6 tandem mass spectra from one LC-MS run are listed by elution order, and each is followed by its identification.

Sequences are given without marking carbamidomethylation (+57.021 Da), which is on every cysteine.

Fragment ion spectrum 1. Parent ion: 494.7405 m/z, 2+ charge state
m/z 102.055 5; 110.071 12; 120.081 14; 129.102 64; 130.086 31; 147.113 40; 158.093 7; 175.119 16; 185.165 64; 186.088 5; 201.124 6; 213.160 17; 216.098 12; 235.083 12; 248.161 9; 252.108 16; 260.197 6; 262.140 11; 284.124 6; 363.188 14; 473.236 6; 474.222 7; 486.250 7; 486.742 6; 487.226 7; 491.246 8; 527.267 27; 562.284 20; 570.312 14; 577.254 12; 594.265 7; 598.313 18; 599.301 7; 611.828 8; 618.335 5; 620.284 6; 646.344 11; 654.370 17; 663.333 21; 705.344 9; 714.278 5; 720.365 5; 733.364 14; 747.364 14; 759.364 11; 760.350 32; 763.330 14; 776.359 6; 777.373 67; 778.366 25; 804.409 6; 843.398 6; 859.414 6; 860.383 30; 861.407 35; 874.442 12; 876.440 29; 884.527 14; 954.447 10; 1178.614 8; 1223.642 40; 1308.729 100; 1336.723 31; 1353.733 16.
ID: KPADWEDK 90%
Measured neutral mass: 987.466 Da
Annotation:
m/z 102.055 5 imm E; 110.071 12 ?; 120.081 14 ?; 129.102 64 y1-H2O; 130.086 31 y1-NH3; 147.113 40 y1; 158.093 7 ?; 175.119 16 ?; 185.165 64 ?; 186.088 5 ?; 201.124 6 ?; 213.160 17 ?; 216.098 12 ?; 235.083 12 ?; 248.161 9 ?; 252.108 16 ?; 260.197 6 ?; 262.140 11 y2; 284.124 6 ?; 363.188 14 ?; 473.236 6 ?; 474.222 7 ?; 486.250 7 ?; 486.742 6 ?; 487.226 7 ?; 491.246 8 ?; 527.267 27 ?; 562.284 20 ?; 570.312 14 ?; 577.254 12 y4; 594.265 7 ?; 598.313 18 ?; 599.301 7 ?; 611.828 8 ?; 618.335 5 ?; 620.284 6 ?; 646.344 11 ?; 654.370 17 ?; 663.333 21 ?; 705.344 9 ?; 714.278 5 ?; 720.365 5 ?; 733.364 14 ?; 747.364 14 ?; 759.364 11 ?; 760.350 32 ?; 763.330 14 y6; 776.359 6 ?; 777.373 67 ?; 778.366 25 ?; 804.409 6 ?; 843.398 6 ?; 859.414 6 ?; 860.383 30 y7; 861.407 35 ?; 874.442 12 ?; 876.440 29 ?; 884.527 14 ?; 954.447 10 ?; 1178.614 8 ?; 1223.642 40 ?; 1308.729 100 ?; 1336.723 31 ?; 1353.733 16 ?.
Apparently also in the isolation window: IVNTAQTDK, charge 2, m/z 495.27; its peaks: 213.160 is b2; 363.188 is y3; 491.246 is y4; 562.284 is y5; 663.333 is y6; 777.373 is y7; 876.440 is y8

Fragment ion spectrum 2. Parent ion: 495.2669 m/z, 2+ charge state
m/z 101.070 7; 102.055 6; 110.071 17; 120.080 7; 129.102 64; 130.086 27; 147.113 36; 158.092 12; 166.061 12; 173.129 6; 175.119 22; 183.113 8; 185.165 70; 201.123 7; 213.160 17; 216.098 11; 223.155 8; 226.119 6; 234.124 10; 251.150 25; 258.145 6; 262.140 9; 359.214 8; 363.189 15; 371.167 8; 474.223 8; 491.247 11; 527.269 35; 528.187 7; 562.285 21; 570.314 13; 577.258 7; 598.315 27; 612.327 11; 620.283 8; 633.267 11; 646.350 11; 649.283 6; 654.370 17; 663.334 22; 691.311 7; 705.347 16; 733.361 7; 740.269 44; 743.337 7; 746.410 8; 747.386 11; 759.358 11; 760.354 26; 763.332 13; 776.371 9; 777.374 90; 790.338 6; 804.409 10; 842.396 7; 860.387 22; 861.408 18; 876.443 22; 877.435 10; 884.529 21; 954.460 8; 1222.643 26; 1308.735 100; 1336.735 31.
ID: IVNTAQTDK 99%
Measured neutral mass: 988.519 Da
Annotation:
m/z 101.070 7 imm Q; 102.055 6 ?; 110.071 17 ?; 120.080 7 ?; 129.102 64 y1-H2O; 130.086 27 y1-NH3; 147.113 36 y1; 158.092 12 ?; 166.061 12 ?; 173.129 6 ?; 175.119 22 ?; 183.113 8 ?; 185.165 70 a2; 201.123 7 ?; 213.160 17 b2; 216.098 11 ?; 223.155 8 ?; 226.119 6 ?; 234.124 10 ?; 251.150 25 ?; 258.145 6 ?; 262.140 9 y2; 359.214 8 ?; 363.189 15 y3; 371.167 8 ?; 474.223 8 y4-NH3; 491.247 11 y4; 527.269 35 ?; 528.187 7 ?; 562.285 21 y5; 570.314 13 ?; 577.258 7 ?; 598.315 27 ?; 612.327 11 ?; 620.283 8 ?; 633.267 11 ?; 646.350 11 ?; 649.283 6 ?; 654.370 17 ?; 663.334 22 y6; 691.311 7 ?; 705.347 16 ?; 733.361 7 ?; 740.269 44 ?; 743.337 7 ?; 746.410 8 ?; 747.386 11 ?; 759.358 11 y7-H2O; 760.354 26 y7-NH3; 763.332 13 ?; 776.371 9 ?; 777.374 90 y7; 790.338 6 ?; 804.409 10 ?; 842.396 7 ?; 860.387 22 ?; 861.408 18 ?; 876.443 22 y8; 877.435 10 ?; 884.529 21 ?; 954.460 8 ?; 1222.643 26 ?; 1308.735 100 ?; 1336.735 31 ?.

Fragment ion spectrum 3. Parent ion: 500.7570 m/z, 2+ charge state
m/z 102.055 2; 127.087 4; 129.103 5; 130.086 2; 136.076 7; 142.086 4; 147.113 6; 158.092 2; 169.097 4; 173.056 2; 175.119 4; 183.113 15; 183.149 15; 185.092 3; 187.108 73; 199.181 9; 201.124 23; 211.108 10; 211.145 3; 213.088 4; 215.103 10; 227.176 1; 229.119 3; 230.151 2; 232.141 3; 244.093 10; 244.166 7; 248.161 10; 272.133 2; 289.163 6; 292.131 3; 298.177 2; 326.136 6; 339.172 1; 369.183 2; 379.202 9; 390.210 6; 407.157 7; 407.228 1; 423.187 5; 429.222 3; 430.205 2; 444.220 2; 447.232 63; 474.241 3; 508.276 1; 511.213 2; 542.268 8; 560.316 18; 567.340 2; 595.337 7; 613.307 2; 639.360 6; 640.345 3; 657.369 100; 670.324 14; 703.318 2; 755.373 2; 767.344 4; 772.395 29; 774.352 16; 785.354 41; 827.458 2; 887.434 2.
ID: EVDPIGTGGR 99%
Measured neutral mass: 999.499 Da
Annotation:
m/z 102.055 2 a1; 127.087 4 ?; 129.103 5 ?; 130.086 2 ?; 136.076 7 ?; 142.086 4 ?; 147.113 6 ?; 158.092 2 y1-NH3; 169.097 4 ?; 173.056 2 ?; 175.119 4 y1; 183.113 15 ?; 183.149 15 internal PI-CO; 185.092 3 internal DP-CO; 187.108 73 ?; 199.181 9 ?; 201.124 23 a2; 211.108 10 b2-H2O; 211.145 3 internal PI; 213.088 4 internal DP; 215.103 10 ?; 227.176 1 ?; 229.119 3 b2; 230.151 2 ?; 232.141 3 y2; 244.093 10 ?; 244.166 7 ?; 248.161 10 ?; 272.133 2 y3-NH3; 289.163 6 y3; 292.131 3 ?; 298.177 2 ?; 326.136 6 b3-H2O; 339.172 1 ?; 369.183 2 ?; 379.202 9 ?; 390.210 6 y4; 407.157 7 ?; 407.228 1 ?; 423.187 5 b4-H2O; 429.222 3 y5-H2O; 430.205 2 y5-NH3; 444.220 2 ?; 447.232 63 y5; 474.241 3 ?; 508.276 1 ?; 511.213 2 ?; 542.268 8 ?; 560.316 18 y6; 567.340 2 ?; 595.337 7 ?; 613.307 2 ?; 639.360 6 y7-H2O; 640.345 3 y7-NH3; 657.369 100 y7; 670.324 14 ?; 703.318 2 ?; 755.373 2 y8-NH3; 767.344 4 ?; 772.395 29 y8; 774.352 16 ?; 785.354 41 ?; 827.458 2 ?; 887.434 2 ?.
Apparently also in the isolation window: DVDGAYMTK, charge 2, m/z 500.23; its peaks: 147.113 is y1; 215.103 is b2; 248.161 is y2; 379.202 is y3; 542.268 is y4; 613.307 is y5; 670.324 is y6; 785.354 is y7

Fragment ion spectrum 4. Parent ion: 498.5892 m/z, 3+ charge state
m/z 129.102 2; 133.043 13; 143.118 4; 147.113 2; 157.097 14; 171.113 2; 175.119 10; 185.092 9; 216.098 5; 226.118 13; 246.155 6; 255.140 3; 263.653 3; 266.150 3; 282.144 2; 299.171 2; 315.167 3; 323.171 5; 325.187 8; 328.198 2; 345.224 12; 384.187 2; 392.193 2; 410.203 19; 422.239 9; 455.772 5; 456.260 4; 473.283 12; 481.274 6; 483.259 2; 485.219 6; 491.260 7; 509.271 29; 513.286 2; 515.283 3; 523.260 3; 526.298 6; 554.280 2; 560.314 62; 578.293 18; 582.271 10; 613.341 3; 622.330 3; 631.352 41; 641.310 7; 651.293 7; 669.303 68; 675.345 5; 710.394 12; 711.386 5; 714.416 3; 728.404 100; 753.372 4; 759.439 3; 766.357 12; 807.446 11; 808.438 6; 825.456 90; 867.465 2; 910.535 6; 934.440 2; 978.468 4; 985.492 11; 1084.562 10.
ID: SPPQVCPPASQVAR 99%
Measured neutral mass: 1492.746 Da
Annotation:
m/z 129.102 2 ?; 133.043 13 imm C(cam); 143.118 4 internal VA-CO; 147.113 2 ?; 157.097 14 a2; 171.113 2 internal VA; 175.119 10 y1; 185.092 9 b2; 216.098 5 internal SQ; 226.118 13 internal PQ; 246.155 6 y2; 255.140 3 ?; 263.653 3 ?; 266.150 3 internal PPA; 282.144 2 b3; 299.171 2 internal QVA; 315.167 3 internal SQV; 323.171 5 internal PPQ; 325.187 8 internal PQV; 328.198 2 y3-NH3; 345.224 12 y3; 384.187 2 internal PASQ; 392.193 2 b4-H2O; 410.203 19 b4; 422.239 9 internal PPQV; 455.772 5 ?; 456.260 4 y4-NH3; 473.283 12 y4; 481.274 6 a5; 483.259 2 internal PASQV; 485.219 6 internal PQVC; 491.260 7 b5-H2O; 509.271 29 b5; 513.286 2 ?; 515.283 3 ?; 523.260 3 ?; 526.298 6 ?; 554.280 2 ?; 560.314 62 y5; 578.293 18 ?; 582.271 10 internal PPQVC; 613.341 3 y6-H2O; 622.330 3 ?; 631.352 41 y6; 641.310 7 a6; 651.293 7 b6-H2O; 669.303 68 b6; 675.345 5 ?; 710.394 12 y7-H2O; 711.386 5 ?; 714.416 3 ?; 728.404 100 y7; 753.372 4 ?; 759.439 3 ?; 766.357 12 b7; 807.446 11 y8-H2O; 808.438 6 y8-NH3; 825.456 90 y8; 867.465 2 ?; 910.535 6 ?; 934.440 2 b9; 978.468 4 ?; 985.492 11 y9; 1084.562 10 y10.

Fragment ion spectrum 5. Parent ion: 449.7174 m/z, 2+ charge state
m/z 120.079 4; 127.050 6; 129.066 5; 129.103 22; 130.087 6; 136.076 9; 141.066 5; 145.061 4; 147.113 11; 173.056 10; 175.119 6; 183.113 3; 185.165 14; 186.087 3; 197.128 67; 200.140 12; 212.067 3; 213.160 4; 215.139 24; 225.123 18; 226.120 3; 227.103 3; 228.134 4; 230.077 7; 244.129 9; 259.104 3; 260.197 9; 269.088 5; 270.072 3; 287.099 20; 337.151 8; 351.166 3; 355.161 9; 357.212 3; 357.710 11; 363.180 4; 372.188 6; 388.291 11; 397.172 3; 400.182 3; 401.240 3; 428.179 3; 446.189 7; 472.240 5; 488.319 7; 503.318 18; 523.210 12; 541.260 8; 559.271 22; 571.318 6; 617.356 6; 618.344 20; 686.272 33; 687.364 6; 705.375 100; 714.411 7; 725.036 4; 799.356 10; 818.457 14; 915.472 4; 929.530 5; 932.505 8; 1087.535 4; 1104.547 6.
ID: VLYCMGR 90%
Measured neutral mass: 897.420 Da
Annotation:
m/z 120.079 4 ?; 127.050 6 ?; 129.066 5 ?; 129.103 22 ?; 130.087 6 ?; 136.076 9 imm Y; 141.066 5 ?; 145.061 4 ?; 147.113 11 ?; 173.056 10 ?; 175.119 6 y1; 183.113 3 ?; 185.165 14 a2; 186.087 3 ?; 197.128 67 ?; 200.140 12 ?; 212.067 3 ?; 213.160 4 b2; 215.139 24 ?; 225.123 18 ?; 226.120 3 ?; 227.103 3 ?; 228.134 4 ?; 230.077 7 ?; 244.129 9 ?; 259.104 3 ?; 260.197 9 ?; 269.088 5 ?; 270.072 3 ?; 287.099 20 ?; 337.151 8 ?; 351.166 3 ?; 355.161 9 ?; 357.212 3 ?; 357.710 11 ?; 363.180 4 y3; 372.188 6 ?; 388.291 11 ?; 397.172 3 ?; 400.182 3 y6++; 401.240 3 ?; 428.179 3 ?; 446.189 7 ?; 472.240 5 ?; 488.319 7 ?; 503.318 18 ?; 523.210 12 y4; 541.260 8 ?; 559.271 22 ?; 571.318 6 ?; 617.356 6 ?; 618.344 20 ?; 686.272 33 y5; 687.364 6 ?; 705.375 100 ?; 714.411 7 ?; 725.036 4 ?; 799.356 10 y6; 818.457 14 ?; 915.472 4 ?; 929.530 5 ?; 932.505 8 ?; 1087.535 4 ?; 1104.547 6 ?.
Apparently also in the isolation window: ELGDNISDDKLK, charge 3, m/z 449.56; its peaks: 147.113 is y1; 260.197 is y2; 388.291 is y3; 503.318 is y4; 618.344 is y5; 705.375 is y6; 818.457 is y7; 932.505 is y8; 1104.547 is y10

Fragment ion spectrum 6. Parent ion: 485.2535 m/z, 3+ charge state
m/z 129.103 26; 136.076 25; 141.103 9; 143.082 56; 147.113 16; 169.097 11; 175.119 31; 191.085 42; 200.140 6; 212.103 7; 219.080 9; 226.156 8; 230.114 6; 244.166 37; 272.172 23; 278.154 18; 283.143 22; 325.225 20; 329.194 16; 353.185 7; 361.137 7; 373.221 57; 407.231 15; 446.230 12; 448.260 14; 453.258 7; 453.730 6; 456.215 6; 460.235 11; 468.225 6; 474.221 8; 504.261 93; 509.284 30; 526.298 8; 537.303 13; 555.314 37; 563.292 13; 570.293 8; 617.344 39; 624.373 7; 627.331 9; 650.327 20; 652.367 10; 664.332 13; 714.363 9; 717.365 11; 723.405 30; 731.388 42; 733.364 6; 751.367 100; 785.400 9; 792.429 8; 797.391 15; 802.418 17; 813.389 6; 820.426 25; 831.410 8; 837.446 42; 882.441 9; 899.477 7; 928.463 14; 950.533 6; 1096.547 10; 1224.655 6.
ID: TQKPAPNFYYPK 90%
Measured neutral mass: 1452.739 Da
Annotation:
m/z 129.103 26 y1-H2O; 136.076 25 imm Y; 141.103 9 ?; 143.082 56 ?; 147.113 16 y1; 169.097 11 ?; 175.119 31 ?; 191.085 42 ?; 200.140 6 ?; 212.103 7 b2-H2O; 219.080 9 ?; 226.156 8 y2-H2O; 230.114 6 b2; 244.166 37 y2; 272.172 23 ?; 278.154 18 ?; 283.143 22 ?; 325.225 20 ?; 329.194 16 ?; 353.185 7 ?; 361.137 7 ?; 373.221 57 ?; 407.231 15 y3; 446.230 12 ?; 448.260 14 ?; 453.258 7 ?; 453.730 6 ?; 456.215 6 y7-NH3++; 460.235 11 ?; 468.225 6 ?; 474.221 8 ?; 504.261 93 ?; 509.284 30 ?; 526.298 8 b5; 537.303 13 ?; 555.314 37 ?; 563.292 13 ?; 570.293 8 y4; 617.344 39 ?; 624.373 7 ?; 627.331 9 ?; 650.327 20 ?; 652.367 10 ?; 664.332 13 ?; 714.363 9 ?; 717.365 11 y5; 723.405 30 ?; 731.388 42 ?; 733.364 6 ?; 751.367 100 ?; 785.400 9 ?; 792.429 8 ?; 797.391 15 ?; 802.418 17 ?; 813.389 6 ?; 820.426 25 ?; 831.410 8 y6; 837.446 42 ?; 882.441 9 ?; 899.477 7 ?; 928.463 14 y7; 950.533 6 ?; 1096.547 10 y9; 1224.655 6 y10.

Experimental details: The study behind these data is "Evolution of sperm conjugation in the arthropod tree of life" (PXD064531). Experimental condition: organism: Cuerna striata; material: spermatostyles (pooled from several males); extract: SDS-PAGE gel slice, in-gel tryptic digest; fraction: gel slice 2. The proteins underwent trypsin digestion. Instrument: Orbitrap Fusion Lumos.